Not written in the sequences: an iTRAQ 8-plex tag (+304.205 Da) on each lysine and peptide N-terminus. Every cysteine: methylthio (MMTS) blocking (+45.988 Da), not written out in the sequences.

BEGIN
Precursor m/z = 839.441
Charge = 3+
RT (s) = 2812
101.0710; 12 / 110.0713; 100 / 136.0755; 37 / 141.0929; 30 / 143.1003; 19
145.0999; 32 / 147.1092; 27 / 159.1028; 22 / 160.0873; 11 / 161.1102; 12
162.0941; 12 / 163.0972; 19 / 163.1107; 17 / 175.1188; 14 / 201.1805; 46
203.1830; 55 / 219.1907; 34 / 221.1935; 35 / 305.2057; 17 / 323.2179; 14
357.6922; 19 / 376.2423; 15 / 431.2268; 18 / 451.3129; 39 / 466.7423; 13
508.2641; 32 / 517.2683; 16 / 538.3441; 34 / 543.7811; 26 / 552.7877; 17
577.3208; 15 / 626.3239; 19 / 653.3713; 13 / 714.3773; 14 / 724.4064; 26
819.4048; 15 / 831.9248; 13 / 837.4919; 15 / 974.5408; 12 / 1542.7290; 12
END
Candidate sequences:
  ANSHFATAFYQHLADSK (confidence 99%)
Modifications: only the fixed ones | Monoisotopic mass: 2515.3069 Da | Cleavages seen: 14 of 16 | Stretches of unproven order: N2-S3, Y10-Q11
Ions assigned: 110.0713 Imm-H, 451.3129 y1, 136.0755 Imm-Y, 538.3441 y2, 508.2641 b7-H2O^2, 543.7811 b8-H2O^2, 724.4064 y4, 357.6922 b4^2, 626.3239 b9^2, 431.2268 b5^2, 552.7877 b8^2, 517.2683 b7^2, 837.4919 y5, 376.2423 b1, 577.3208 b3, 714.3773 b4, 466.7423 b6^2, 653.3713 y3, 1542.7290 b11, 101.0710 Imm-Q, 974.5408 y6

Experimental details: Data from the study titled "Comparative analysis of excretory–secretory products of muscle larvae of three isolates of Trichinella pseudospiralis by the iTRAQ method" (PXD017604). The sample originates from Trichinella pseudospiralis. The sample: material: excretory-secretory products of muscle larvae; time: muscle larva stage; isolates mixed: USA, Australia, Russia (2 channels each). Peptides were produced with trypsin as the protease. For these measurements the instrument was Q Exactive.